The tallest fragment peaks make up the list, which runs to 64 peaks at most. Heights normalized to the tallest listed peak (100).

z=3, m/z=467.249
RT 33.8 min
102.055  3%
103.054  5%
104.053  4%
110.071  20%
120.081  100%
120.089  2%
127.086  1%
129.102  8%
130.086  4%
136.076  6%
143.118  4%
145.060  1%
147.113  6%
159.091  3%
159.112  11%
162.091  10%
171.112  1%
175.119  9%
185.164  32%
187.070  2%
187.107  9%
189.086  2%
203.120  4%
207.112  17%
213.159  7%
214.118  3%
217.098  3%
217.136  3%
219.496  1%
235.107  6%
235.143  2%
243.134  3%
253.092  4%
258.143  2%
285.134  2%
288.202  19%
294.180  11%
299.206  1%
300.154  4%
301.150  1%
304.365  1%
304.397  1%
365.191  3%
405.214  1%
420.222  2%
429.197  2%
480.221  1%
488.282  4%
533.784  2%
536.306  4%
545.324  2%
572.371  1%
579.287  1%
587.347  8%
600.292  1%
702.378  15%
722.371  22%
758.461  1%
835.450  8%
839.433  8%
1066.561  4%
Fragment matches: 175.12 -> y1+ | 288.20 -> y2+ | 488.28 -> y4+ | 587.35 -> y5+ | 294.18 -> y5++ | 702.38 -> y6+ | 839.43 -> y7+ | 420.22 -> y7++ | 1066.56 -> y10+ | 533.78 -> y10++ | 235.11 -> b2+ | 217.10 -> b2-H2O+ | 207.11 -> a2+ | 143.12 -> GL-CO internal | 159.11 -> SV-CO internal | 171.11 -> GL internal | 187.11 -> SV internal | 214.12 -> VGG internal | 243.13 -> EI internal | 253.09 -> HD internal | 300.15 -> VAE internal | 301.15 -> SVGG internal | 365.19 -> GGLH internal | 102.06 -> E immonium | 110.07 -> H immonium | 120.08 -> F immonium
Suggested sequence: FSVGGLHDVAEIR
Estimated probability: 0.99
Bond coverage: 8 of 12
Protein match: Lon proteolytic domain-containing protein (PCOR1329_LOCUS40397, A0ABN9TM32)
Residues whose order the peaks leave open: F1-S2, G4-L6, A10-E11

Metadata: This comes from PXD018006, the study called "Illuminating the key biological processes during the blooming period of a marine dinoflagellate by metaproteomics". Origin (species): Prorocentrum donghaiense. Experimental condition: material: cells (field phytoplankton); setting: coastal sea, dinoflagellate bloom area; extract: tryptic peptides, high-pH reversed-phase fraction. The sample was digested using trypsin. Spectra from Q Exactive HF, fragmentation method HCD.